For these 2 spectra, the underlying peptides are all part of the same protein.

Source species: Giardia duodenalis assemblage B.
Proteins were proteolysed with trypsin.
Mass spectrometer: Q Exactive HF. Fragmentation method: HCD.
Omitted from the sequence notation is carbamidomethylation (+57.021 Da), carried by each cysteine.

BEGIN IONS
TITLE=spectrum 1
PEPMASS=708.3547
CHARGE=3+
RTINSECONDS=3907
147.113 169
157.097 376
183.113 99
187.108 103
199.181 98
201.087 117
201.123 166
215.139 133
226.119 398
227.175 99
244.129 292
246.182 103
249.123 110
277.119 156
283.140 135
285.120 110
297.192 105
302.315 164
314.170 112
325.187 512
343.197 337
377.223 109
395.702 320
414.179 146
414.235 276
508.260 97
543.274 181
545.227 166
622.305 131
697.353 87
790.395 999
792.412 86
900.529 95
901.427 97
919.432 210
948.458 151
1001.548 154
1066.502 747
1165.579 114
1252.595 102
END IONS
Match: [+43.0058]-LSVAELTNSVFEPANMMVK
Certainty: fairly high
Marked peaks: y1 +K 147.11, y2 +V 246.18, y3 +M 377.22, y4 +M 508.26, y5 +N 622.31, y7 +PA 790.40, y7 2+ 395.70, y8 +E 919.43, y9 +F 1066.50, y10 +V 1165.58, y11 +S 1252.60, b1 +[+43.0058]-L 157.10, b2 +S 244.13, b3 +V 343.20, b4 +A 414.24, b5 +E 543.27, y8-H2O 901.43, b2-H2O 226.12, b3-H2O 325.19, int(SV) 187.11, int(AE) 201.09, int(LT) 215.14, int(FE-CO) 249.12, int(FE) 277.12, int(PAN) 283.14, int(AEL) 314.17, int(PANM) 414.18

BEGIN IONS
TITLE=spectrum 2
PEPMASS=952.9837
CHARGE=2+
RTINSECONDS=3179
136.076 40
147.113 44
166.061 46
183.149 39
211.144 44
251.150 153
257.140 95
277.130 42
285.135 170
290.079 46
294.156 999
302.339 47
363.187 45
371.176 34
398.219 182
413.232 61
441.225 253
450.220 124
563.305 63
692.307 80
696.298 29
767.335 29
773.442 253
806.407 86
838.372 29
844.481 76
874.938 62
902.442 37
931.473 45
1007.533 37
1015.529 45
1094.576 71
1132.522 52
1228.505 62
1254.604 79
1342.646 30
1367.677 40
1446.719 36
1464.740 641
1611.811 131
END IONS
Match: [+43.0058]-IHFPLCSYAPIISSEK
Certainty: fairly high
Marked peaks: y1 +K 147.11, y3 +SE 363.19, y4 +S 450.22, y5 +I 563.31, y7 +PI 773.44, y8 +A 844.48, y9 +Y 1007.53, y10 +S 1094.58, y11 +C 1254.60, y12 +L 1367.68, y13 +P 1464.74, y14 +F 1611.81, y14 2+ 806.41, y15 2+ +H 874.94, b2 +[+43.0058]-IH 294.16, b3 +F 441.23, b9 1132.52, y13-H2O 1446.72, a3 413.23, int(PL-CO) 183.15, int(PL) 211.14, int(HF-CO) 257.14, int(HF) 285.14, int(PLC) 371.18, int(PLCSYA) 692.31, imm(Y) 136.08

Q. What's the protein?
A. Tubulin alpha chain (QR46_0176, A0A132P0L0).

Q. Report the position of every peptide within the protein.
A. IHFPLCSYAPIISSEK (272-287), LSVAELTNSVFEPANMMVK (293-311).

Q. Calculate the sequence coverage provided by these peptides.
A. 35 of 461 amino acid residues (8%).